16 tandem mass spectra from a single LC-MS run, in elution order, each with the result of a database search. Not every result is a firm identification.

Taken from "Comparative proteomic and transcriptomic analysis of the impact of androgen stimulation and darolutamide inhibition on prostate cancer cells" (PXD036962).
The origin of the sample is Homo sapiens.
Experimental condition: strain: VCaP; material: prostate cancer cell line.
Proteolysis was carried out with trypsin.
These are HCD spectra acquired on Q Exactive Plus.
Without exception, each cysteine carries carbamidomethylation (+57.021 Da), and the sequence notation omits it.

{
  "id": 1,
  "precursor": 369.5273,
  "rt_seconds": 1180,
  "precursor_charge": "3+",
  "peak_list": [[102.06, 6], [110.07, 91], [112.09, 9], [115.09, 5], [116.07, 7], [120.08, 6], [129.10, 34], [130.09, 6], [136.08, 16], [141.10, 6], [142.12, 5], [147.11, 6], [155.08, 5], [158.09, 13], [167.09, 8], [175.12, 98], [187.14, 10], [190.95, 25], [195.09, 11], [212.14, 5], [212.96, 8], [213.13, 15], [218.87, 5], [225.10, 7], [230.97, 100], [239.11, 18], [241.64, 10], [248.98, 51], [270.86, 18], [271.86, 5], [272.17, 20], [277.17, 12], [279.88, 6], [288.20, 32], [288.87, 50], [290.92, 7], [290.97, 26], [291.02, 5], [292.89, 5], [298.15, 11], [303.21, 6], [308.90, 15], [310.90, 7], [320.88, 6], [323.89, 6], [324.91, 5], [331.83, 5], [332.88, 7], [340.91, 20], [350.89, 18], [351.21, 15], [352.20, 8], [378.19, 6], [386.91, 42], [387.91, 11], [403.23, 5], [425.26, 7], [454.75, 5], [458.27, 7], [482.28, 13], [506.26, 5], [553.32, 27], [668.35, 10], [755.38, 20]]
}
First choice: ITHSN(+0.98)AGHLR
P(correct): 99%
Alternatives: none found
Explained peaks: y1 at 175.12; y2 at 288.20; y3 at 425.26; y3 2+ at 213.13; y4 at 482.28; y4 2+ at 241.64; y5 at 553.32; y5 2+ at 277.17; y6 at 668.35; y7 at 755.38; y7 2+ at 378.19; y8 3+ at 298.15; y9 3+ at 331.83; b3 at 352.20; y1-NH3 at 158.09; a2 at 187.14; imm. H at 110.07; imm. R-NH3 at 112.09

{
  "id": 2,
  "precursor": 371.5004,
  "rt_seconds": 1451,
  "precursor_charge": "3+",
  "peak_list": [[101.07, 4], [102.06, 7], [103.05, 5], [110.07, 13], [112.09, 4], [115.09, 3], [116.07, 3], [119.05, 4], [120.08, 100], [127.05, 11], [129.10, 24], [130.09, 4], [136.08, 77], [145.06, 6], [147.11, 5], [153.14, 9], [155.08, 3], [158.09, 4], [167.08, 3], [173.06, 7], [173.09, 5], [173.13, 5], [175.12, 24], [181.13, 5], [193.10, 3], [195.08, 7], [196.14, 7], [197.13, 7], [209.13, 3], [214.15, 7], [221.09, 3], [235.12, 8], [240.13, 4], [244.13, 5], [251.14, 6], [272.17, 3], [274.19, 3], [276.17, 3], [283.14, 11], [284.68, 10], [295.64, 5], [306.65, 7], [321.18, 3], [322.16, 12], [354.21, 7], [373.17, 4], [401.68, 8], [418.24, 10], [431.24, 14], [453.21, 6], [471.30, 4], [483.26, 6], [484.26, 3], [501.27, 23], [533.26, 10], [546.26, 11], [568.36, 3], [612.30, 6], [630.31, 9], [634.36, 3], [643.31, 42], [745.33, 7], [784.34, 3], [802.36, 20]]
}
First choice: FYGDEEKD(-18.01)K
P(correct): 85%
Alternatives: none found
Explained peaks: y1 at 147.11; y2 at 244.13; y5 at 630.31; y6 at 745.33; y6 2+ at 373.17; y7 at 802.36; y7 2+ at 401.68; y1-H2O at 129.10; y1-NH3 at 130.09; y3-H2O at 354.21; y5-H2O at 612.30; y5-H2O 2+ at 306.65; y7-H2O at 784.34; a2 at 283.14; internal GD-CO at 145.06; internal GD at 173.06; internal YG-CO at 193.10; internal YG at 221.09; imm. E at 102.06; imm. F at 120.08; imm. Y at 136.08

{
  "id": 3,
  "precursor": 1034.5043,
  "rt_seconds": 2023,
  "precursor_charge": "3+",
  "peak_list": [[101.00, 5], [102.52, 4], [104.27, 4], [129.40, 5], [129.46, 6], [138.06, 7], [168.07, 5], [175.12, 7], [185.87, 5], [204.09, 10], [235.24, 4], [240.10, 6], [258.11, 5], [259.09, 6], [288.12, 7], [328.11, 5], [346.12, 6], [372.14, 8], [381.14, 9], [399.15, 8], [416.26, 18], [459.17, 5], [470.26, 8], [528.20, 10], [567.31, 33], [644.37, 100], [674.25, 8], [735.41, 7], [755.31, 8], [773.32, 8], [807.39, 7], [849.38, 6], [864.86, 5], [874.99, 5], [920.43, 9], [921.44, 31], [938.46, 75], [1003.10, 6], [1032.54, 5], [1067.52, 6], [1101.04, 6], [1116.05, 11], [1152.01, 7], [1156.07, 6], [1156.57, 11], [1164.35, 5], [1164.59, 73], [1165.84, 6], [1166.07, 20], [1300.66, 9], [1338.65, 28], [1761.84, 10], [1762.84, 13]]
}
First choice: EESAEQVPPPAEAGQAPTGRPEHPAPPPEK isolated at M+1
P(correct): 90%
Alternatives: none found
Explained peaks: y4 at 470.26; y5 at 567.31; y7 at 735.41; y21 2+ at 1067.52; y22 2+ at 1116.05; y23 2+ at 1164.59; b2 at 259.09; b3 at 346.12; b6 at 674.25; b7 at 773.32; y23-NH3 2+ at 1156.07; b3-H2O at 328.11; b4-H2O at 399.15; b5-H2O at 528.20; b7-H2O at 755.31; internal EAG-H2O at 240.10; internal EAG at 258.11; internal ESA at 288.12; y23-NH3 2+ 13C at 1156.57

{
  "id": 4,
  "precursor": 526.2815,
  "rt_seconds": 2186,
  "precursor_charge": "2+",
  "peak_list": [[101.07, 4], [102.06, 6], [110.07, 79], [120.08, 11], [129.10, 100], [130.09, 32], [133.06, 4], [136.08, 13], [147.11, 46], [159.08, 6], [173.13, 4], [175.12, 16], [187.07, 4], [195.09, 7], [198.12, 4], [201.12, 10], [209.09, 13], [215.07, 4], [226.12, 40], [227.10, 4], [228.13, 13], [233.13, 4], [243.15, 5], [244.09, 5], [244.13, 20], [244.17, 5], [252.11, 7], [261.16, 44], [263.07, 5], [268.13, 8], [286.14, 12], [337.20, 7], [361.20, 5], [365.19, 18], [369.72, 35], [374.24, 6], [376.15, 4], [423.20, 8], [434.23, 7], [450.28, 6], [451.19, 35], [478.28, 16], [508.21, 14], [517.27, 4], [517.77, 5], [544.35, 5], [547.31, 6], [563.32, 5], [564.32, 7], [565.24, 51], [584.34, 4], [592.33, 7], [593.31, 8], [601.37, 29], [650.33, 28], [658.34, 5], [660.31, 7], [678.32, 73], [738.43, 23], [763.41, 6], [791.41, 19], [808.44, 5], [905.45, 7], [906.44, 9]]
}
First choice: (+27.99)-EGVHGGLINK
P(correct): 85%
Alternatives: none found
Explained peaks: y1 at 147.11; y2 at 261.16; y3 at 374.24; y5 at 544.35; y6 at 601.37; y7 at 738.43; y7 2+ at 369.72; b2 at 215.07; b4 at 451.19; b5 at 508.21; b6 at 565.24; b7 at 678.32; b8 at 791.41; b9 at 905.45; y1-H2O at 129.10; y1-NH3 at 130.09; y2-H2O at 243.15; y2-NH3 at 244.13; y6-NH3 at 584.34; y7-NH3 2+ at 361.20; b7-H2O at 660.31; a2 at 187.07; a3 at 286.14; a4 at 423.20; a7 at 650.33; a8 at 763.41; p-H2O 2+ at 517.27; p-NH3 2+ at 517.77; internal HG at 195.09; internal IN at 228.13; internal HGG at 252.11; internal HGGL at 365.19; imm. E at 102.06; imm. H at 110.07

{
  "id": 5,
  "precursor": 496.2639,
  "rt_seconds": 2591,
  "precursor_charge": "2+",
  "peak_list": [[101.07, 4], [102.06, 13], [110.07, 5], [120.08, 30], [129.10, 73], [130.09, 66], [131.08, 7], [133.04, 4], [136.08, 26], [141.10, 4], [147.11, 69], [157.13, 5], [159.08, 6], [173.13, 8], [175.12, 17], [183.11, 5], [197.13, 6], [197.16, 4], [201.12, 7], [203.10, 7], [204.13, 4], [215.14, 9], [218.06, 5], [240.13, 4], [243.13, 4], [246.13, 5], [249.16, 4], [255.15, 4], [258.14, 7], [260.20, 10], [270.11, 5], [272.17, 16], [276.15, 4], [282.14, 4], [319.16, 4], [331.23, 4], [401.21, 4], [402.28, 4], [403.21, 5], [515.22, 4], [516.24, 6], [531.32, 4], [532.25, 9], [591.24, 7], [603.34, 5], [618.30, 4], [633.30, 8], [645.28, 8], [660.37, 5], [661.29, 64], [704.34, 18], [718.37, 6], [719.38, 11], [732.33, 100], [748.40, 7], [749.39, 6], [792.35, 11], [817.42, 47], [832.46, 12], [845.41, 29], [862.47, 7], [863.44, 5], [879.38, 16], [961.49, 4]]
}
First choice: (+27.99)-AFREEAIK
P(correct): 80%
Alternatives: none found
Explained peaks: y1 at 147.11; y2 at 260.20; y3 at 331.23; b3 at 403.21; b4 at 532.25; b5 at 661.29; b6 at 732.33; b7 at 845.41; y1-H2O at 129.10; y1-NH3 at 130.09; b4-NH3 at 515.22; a5 at 633.30; a6 at 704.34; a7 at 817.42; imm. E at 102.06; imm. F at 120.08

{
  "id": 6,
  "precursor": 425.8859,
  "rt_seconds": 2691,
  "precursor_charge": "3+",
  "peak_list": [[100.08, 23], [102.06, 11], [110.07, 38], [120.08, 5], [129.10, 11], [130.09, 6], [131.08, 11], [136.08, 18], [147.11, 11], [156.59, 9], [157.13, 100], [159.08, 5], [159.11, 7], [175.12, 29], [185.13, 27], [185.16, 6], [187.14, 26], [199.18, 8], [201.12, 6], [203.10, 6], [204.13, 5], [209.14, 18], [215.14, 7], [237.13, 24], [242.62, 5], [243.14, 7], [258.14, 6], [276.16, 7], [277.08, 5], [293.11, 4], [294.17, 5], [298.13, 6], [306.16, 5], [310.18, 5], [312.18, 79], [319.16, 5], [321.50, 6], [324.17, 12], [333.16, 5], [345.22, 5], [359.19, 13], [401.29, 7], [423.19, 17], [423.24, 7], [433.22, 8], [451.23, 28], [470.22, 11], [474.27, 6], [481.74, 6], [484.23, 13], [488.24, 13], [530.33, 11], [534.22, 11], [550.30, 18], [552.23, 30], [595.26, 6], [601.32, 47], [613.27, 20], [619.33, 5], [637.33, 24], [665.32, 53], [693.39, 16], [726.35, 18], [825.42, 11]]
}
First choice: (+27.99)-VSVHVIEGDHR
P(correct): 80%
Alternatives: none found
Explained peaks: y1 at 175.12; y2 at 312.18; y2 2+ at 156.59; y4 at 484.23; y4 2+ at 242.62; y5 at 613.27; y6 at 726.35; y7 at 825.42; y8 2+ at 481.74; y8 3+ at 321.50; b4 at 451.23; b5 at 550.30; y2-H2O at 294.17; y5-H2O at 595.26; y5-H2O 2+ at 298.13; b4-H2O at 433.22; a1 at 100.08; a4 at 423.24; internal SVH-H2O at 306.16; internal SVH at 324.17; imm. E at 102.06; imm. H at 110.07

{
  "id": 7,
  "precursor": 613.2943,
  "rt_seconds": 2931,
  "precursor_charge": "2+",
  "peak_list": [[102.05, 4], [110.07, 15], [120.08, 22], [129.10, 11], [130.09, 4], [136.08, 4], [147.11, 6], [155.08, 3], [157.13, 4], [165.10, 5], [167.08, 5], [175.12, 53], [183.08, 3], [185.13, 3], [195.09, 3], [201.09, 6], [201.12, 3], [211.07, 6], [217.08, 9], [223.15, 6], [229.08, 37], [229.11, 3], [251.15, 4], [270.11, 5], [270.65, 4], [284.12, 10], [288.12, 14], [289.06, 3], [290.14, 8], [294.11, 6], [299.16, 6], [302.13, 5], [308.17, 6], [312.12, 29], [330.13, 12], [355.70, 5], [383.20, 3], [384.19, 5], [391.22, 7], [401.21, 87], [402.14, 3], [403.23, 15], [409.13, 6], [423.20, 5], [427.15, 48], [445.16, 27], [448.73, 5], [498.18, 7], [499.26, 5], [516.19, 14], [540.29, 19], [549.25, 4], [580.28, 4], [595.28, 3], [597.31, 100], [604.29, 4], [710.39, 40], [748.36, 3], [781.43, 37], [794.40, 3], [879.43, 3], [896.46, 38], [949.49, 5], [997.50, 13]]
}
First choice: (+27.99)-EATDAIGHLDR
P(correct): 85%
Alternatives: none found
Explained peaks: y1 at 175.12; y2 at 290.14; y3 at 403.23; y4 at 540.29; y5 at 597.31; y5 2+ at 299.16; y6 at 710.39; y6 2+ at 355.70; y7 at 781.43; y7 2+ at 391.22; y8 at 896.46; y8 2+ at 448.73; y9 at 997.50; y9 2+ at 499.26; b2 at 229.08; b3 at 330.13; b4 at 445.16; b5 at 516.19; y5-NH3 at 580.28; y8-NH3 at 879.43; b2-H2O at 211.07; b3-H2O at 312.12; b4-H2O at 427.15; b5-H2O at 498.18; a2 at 201.09; a3 at 302.13; p-H2O 2+ at 604.29; internal AI-CO at 157.13; internal AI at 185.13; internal GH at 195.09; internal TD at 217.08; internal HL-CO at 223.15; internal HL at 251.15; internal ATD-H2O at 270.11; internal ATD at 288.12; internal IGH at 308.17; internal GHLD at 423.20; imm. E at 102.05; imm. H at 110.07

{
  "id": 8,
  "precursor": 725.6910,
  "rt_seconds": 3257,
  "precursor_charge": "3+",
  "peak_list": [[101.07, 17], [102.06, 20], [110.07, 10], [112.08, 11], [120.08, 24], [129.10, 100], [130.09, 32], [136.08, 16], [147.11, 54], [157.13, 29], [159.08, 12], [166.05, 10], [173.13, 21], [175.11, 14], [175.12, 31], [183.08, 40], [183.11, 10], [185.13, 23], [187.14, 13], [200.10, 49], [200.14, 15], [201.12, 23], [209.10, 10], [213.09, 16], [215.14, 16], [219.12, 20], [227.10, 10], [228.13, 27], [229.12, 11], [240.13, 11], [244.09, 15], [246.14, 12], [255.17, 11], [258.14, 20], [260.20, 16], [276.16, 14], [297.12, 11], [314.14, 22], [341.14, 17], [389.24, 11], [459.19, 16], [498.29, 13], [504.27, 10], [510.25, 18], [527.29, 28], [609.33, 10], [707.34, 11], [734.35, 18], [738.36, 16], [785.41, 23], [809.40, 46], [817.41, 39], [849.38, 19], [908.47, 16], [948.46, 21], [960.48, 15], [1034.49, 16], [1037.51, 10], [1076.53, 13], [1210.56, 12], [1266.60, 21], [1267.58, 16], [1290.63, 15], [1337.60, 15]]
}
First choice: AQNLNPM(+15.99)VDVKVDTEDIEK isolated at M+1
P(correct): 45%
Alternatives: AQNLN(+0.98)PM(+15.99)VDVKVDTEDIEK, probability 40%
Deamidation and a 13C precursor both add about 1 Da.
Explained peaks, taking the likeliest candidate: y1 at 147.11; y2 at 276.16; y3 at 389.24; y4 at 504.27; y6 at 734.35; y7 at 849.38; y8 at 948.46; y9 at 1076.53; y11 at 1290.63; y14 2+ at 817.41; b2 at 200.10; b3 at 314.14; y1-H2O at 129.10; y1-NH3 at 130.09; y2-H2O at 258.14; b2-NH3 at 183.08; b3-NH3 at 297.12; internal PM(+15.99)VD at 459.19; imm. Q at 101.07; imm. E at 102.06

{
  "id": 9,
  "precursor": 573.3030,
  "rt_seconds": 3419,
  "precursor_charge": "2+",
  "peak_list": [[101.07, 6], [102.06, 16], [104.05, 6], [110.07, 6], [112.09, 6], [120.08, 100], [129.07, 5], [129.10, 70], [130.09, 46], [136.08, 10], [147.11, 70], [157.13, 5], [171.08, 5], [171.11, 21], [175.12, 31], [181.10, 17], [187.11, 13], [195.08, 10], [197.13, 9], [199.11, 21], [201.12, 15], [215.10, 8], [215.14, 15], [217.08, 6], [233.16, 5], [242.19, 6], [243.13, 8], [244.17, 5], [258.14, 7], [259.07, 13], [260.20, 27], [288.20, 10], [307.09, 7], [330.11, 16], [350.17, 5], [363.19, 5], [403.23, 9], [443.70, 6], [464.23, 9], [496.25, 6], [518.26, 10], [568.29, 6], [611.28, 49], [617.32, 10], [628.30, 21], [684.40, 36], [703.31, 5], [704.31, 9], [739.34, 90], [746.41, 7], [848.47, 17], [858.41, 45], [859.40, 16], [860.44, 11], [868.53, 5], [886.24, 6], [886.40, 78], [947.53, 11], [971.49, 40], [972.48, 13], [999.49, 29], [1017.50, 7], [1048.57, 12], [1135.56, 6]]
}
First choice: ELRD(-18.01)DQFLK
P(correct): 50%
Alternatives: ELRDD(-18.01)QFLK, probability 30%
These differ only in where the modification sits.
Explained peaks, taking the likeliest candidate: y1 at 147.11; y2 at 260.20; b2 at 243.13; b4 at 496.25; b5 at 611.28; b6 at 739.34; b7 at 886.40; b7 2+ at 443.70; b8 at 999.49; y1-H2O at 129.10; y1-NH3 at 130.09; y2-H2O at 242.19; a1 at 102.06; a2 at 215.14; a7 at 858.41; a8 at 971.49; imm. Q at 101.07; imm. R-NH3 at 112.09; imm. F at 120.08

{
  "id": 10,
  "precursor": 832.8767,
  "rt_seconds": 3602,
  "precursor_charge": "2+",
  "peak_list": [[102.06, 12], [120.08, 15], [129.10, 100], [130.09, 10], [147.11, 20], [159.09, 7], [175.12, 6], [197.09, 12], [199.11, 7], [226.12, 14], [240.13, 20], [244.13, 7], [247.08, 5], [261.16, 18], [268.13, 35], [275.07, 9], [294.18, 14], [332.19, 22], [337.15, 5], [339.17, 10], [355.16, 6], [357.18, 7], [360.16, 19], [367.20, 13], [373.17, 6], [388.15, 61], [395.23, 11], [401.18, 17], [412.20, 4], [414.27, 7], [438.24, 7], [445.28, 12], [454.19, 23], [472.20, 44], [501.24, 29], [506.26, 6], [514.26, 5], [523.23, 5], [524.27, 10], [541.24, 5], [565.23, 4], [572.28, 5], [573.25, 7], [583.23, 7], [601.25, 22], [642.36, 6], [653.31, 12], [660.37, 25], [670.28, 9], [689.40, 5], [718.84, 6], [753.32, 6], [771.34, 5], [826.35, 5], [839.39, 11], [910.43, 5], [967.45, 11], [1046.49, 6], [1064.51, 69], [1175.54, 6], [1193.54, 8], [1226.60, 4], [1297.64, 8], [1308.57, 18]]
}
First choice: (+27.99)-AEKDEPGAWEETFK
P(correct): 85%
Alternatives: none found
Explained peaks: y1 at 147.11; y2 at 294.18; y3 at 395.23; y4 at 524.27; y5 at 653.31; y6 at 839.39; y7 at 910.43; y8 at 967.45; y9 at 1064.51; y10 at 1193.54; y11 at 1308.57; y12 2+ at 718.84; b3 at 357.18; b4 at 472.20; b5 at 601.25; b8 at 826.35; y1-H2O at 129.10; y1-NH3 at 130.09; y4-H2O at 506.26; y9-H2O at 1046.49; y10-H2O at 1175.54; b3-H2O at 339.17; b4-H2O at 454.19; b5-H2O at 583.23; a5 at 573.25; internal PGA at 226.12; internal EPGA at 355.16; internal EKD at 373.17; internal PGAW at 412.20; internal PGAWE at 541.24; internal PGAWEE at 670.28; imm. E at 102.06; imm. F at 120.08; imm. W at 159.09

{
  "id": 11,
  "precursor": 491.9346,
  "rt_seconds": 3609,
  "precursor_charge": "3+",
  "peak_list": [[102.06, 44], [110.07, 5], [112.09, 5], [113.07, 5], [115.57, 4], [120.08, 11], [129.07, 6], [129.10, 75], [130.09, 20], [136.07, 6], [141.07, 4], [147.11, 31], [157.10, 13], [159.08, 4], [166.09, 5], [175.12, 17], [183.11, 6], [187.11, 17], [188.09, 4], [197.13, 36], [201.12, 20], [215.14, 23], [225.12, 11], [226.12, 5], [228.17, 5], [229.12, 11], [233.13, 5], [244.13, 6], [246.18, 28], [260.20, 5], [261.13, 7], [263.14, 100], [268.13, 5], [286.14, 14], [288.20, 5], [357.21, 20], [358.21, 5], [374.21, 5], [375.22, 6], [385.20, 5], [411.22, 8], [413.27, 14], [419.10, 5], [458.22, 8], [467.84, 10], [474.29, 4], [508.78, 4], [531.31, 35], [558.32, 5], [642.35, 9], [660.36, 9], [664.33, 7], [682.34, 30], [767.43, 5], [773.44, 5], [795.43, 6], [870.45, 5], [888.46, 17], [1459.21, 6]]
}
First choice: ELDVKDLEGVEVK isolated at M+1
P(correct): 99%
Alternatives: none found
Explained peaks: y1 at 147.11; y2 at 246.18; y3 at 375.22; y4 at 474.29; y5 at 531.31; y6 at 660.36; y7 at 773.44; y8 at 888.46; y9 2+ at 508.78; y10 2+ at 558.32; y1-H2O at 129.10; y1-NH3 at 130.09; y2-H2O at 228.17; y3-H2O at 357.21; y6-H2O at 642.35; y8-H2O at 870.45; b2-H2O at 225.12; b6-H2O at 682.34; b7-H2O at 795.43; a1 at 102.06; a2 at 215.14; internal EGV-H2O at 268.13; internal EGV at 286.14; internal GVEV at 385.20; internal DVKD at 458.22

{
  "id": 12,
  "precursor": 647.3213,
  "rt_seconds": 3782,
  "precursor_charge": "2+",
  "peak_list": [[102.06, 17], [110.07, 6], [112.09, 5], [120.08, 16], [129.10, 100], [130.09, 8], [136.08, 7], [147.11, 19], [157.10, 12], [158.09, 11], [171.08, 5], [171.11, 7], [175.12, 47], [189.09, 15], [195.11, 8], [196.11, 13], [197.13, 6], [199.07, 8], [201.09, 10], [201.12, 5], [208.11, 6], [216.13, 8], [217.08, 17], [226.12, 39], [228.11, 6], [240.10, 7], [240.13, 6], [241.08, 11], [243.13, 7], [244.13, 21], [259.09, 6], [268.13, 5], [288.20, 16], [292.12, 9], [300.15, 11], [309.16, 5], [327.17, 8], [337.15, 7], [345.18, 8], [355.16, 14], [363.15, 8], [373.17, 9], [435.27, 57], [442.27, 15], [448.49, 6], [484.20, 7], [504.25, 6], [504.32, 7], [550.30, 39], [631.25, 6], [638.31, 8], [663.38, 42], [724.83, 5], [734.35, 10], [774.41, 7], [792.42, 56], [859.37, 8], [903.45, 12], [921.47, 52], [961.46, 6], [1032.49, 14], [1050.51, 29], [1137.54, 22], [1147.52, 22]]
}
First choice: (+27.99)-KSEEEIDFLR
P(correct): 65%
Alternatives: K(+27.99)SEEEIDFLR, probability 25%
These differ only in where the modification sits.
Explained peaks, taking the likeliest candidate: y1 at 175.12; y2 at 288.20; y3 at 435.27; y4 at 550.30; y5 at 663.38; y6 at 792.42; y7 at 921.47; y8 at 1050.51; y9 at 1137.54; b1 at 157.10; b2 at 244.13; b3 at 373.17; b5 at 631.25; b7 at 859.37; y1-NH3 at 158.09; y6-H2O at 774.41; y7-H2O at 903.45; b2-H2O at 226.12; b3-H2O at 355.16; b4-H2O at 484.20; a1 at 129.10; a2 at 216.13; a3 at 345.18; p-H2O 2+ at 638.31; internal SE-CO at 189.09; internal SE-H2O at 199.07; internal SE at 217.08; internal EE-H2O at 241.08; internal EI at 243.13; internal EE at 259.09; imm. E at 102.06; imm. R-NH3 at 112.09; imm. F at 120.08

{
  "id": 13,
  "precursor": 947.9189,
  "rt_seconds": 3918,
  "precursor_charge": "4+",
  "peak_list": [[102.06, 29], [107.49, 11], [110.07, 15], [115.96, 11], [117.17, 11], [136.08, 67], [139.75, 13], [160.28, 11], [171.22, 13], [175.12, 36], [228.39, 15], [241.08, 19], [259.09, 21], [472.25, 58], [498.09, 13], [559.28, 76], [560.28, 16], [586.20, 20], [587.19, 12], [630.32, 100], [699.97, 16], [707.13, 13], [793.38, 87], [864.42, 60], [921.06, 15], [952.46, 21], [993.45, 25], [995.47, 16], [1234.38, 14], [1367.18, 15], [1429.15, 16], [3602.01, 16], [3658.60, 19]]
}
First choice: QSEEELDWSQEEASHLHVVETDSEEAYASPAER isolated at M+1
P(correct): 60%
Alternatives: none found
Explained peaks: y1 at 175.12; y4 at 472.25; y5 at 559.28; y6 at 630.32; y7 at 793.38; y8 at 864.42; b5-NH3 at 586.20; internal EE-H2O at 241.08; internal EE at 259.09; imm. E at 102.06; imm. H at 110.07; imm. Y at 136.08

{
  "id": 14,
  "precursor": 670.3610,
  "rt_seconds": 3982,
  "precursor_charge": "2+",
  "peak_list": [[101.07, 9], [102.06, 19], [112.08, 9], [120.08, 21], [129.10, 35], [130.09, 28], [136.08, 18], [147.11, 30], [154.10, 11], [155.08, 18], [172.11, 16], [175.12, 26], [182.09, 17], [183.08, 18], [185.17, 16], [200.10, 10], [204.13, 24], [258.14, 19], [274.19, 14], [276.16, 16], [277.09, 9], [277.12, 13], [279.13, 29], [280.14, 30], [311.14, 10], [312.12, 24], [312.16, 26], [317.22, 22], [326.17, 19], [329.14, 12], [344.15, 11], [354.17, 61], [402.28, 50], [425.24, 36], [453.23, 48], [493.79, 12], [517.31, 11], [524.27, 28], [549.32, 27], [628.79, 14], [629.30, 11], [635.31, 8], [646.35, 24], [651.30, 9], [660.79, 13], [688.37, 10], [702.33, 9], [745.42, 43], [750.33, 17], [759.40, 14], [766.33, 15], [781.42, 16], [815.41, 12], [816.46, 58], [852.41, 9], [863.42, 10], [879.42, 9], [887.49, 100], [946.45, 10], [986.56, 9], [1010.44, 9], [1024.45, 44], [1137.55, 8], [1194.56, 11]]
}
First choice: E(-18.01)ELVAAVEDVRK
P(correct): 45%
Alternatives: EE(-18.01)LVAAVEDVRK, probability 45%
These differ only in where the modification sits.
Explained peaks, taking the likeliest candidate: y1 at 147.11; y3 at 402.28; y4 at 517.31; y5 at 646.35; y6 at 745.42; y7 at 816.46; y8 at 887.49; y9 at 986.56; y9 2+ at 493.79; b3 at 354.17; b4 at 453.23; b5 at 524.27; y1-H2O at 129.10; y1-NH3 at 130.09; a3 at 326.17; a4 at 425.24; internal VED at 344.15; imm. E at 102.06

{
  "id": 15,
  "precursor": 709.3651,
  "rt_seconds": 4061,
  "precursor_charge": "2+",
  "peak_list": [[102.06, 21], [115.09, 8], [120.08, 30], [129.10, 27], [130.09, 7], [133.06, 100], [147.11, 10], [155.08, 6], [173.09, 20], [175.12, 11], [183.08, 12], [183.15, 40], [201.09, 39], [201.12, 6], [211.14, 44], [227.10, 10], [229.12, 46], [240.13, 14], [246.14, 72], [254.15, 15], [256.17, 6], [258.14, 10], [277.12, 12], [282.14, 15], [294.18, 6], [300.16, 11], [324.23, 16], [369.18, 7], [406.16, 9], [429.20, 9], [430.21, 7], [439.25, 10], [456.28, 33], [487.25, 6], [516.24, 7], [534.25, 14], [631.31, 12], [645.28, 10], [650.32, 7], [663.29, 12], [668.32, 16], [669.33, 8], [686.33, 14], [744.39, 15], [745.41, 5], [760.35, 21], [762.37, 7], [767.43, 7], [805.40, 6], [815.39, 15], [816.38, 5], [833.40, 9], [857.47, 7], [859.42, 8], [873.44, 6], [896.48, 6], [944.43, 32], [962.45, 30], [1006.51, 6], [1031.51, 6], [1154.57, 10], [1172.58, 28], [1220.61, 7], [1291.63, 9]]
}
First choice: EAVEKEFEPLLN
P(correct): 99%
Alternatives: none found
Explained peaks: y1 at 133.06; y2 at 246.14; y4 at 456.28; b2 at 201.09; b3 at 300.16; b4 at 429.20; b6 at 686.33; b7 at 833.40; b8 at 962.45; b10 at 1172.58; y2-NH3 at 229.12; y4-NH3 at 439.25; b2-H2O at 183.08; b3-H2O at 282.14; b6-H2O at 668.32; b7-H2O at 815.39; b7-NH3 at 816.38; b8-H2O at 944.43; b10-H2O at 1154.57; a1 at 102.06; a2 at 173.09; a7 at 805.40; internal PL-CO at 183.15; internal PL at 211.14; internal EP at 227.10; internal EK-H2O at 240.13; internal EK at 258.14; internal EF at 277.12; internal PLL at 324.23; internal EFE at 406.16; internal FEPL at 487.25; internal EKEF at 534.25; imm. F at 120.08

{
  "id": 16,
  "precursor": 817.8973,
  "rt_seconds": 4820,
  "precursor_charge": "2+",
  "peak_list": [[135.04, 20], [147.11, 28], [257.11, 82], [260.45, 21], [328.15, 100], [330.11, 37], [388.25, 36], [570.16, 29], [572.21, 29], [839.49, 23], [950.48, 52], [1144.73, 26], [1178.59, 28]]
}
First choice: (+27.99)-DLAEDLYDGQVLQK
P(correct): 85%
Alternatives: none found
Explained peaks: y1 at 147.11; y3 at 388.25; y8 at 950.48; y10 at 1178.59; b2 at 257.11; b3 at 328.15; b5 at 572.21